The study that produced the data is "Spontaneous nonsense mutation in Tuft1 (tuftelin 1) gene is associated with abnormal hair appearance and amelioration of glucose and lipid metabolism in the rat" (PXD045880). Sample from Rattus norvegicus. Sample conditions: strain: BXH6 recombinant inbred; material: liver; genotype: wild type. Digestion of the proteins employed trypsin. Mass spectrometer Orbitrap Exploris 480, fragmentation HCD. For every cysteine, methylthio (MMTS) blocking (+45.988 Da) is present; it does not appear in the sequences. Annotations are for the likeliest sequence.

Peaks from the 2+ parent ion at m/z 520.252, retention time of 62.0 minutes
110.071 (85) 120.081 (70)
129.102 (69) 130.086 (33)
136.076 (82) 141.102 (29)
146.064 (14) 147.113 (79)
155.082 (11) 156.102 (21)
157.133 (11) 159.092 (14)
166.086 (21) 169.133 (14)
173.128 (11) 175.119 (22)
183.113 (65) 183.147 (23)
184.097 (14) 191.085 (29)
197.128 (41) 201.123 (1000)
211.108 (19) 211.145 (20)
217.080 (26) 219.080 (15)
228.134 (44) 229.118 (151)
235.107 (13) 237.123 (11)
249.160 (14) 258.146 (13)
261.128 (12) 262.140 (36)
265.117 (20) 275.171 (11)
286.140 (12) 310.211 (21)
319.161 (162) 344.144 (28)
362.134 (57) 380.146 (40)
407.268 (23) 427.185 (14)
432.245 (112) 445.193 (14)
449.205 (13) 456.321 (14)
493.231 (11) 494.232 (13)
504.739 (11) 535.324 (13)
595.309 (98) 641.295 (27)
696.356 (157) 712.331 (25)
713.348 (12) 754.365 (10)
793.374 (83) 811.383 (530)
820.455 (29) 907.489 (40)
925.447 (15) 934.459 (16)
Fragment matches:
m/z 147.113: y1 +K
m/z 262.140: y2 +D
m/z 319.161: y3 +G
m/z 432.245: y4 +L
m/z 595.309: y5 +Y
m/z 696.356: y6 +T
m/z 811.383: y7 +D
m/z 229.118: b2 +DL
m/z 344.144: b3 +D
m/z 445.193: b4 +T
m/z 129.102: y1-H2O
m/z 130.086: y1-NH3
m/z 793.374: y7-H2O
m/z 211.108: b2-H2O
m/z 427.185: b4-H2O
m/z 201.123: a2
m/z 217.080: int DT
m/z 237.123: int TY-CO
m/z 265.117: int TY
m/z 286.140: int LGD
m/z 362.134: int DTY-H2O
m/z 380.146: int DTY
m/z 449.205: int YLGD
m/z 493.231: int LDTY
m/z 136.076: imm(Y)
Suggested sequence: DLDTYLGDK (firm)
Modifications: none
Formula: C45H70N10O18
Monoisotopic mass: 1038.4870 Da
Explained intensity: 76%
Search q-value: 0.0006
Measured neutral mass: 1038.489 Da
Order not fixed by the main ion series: D1-L2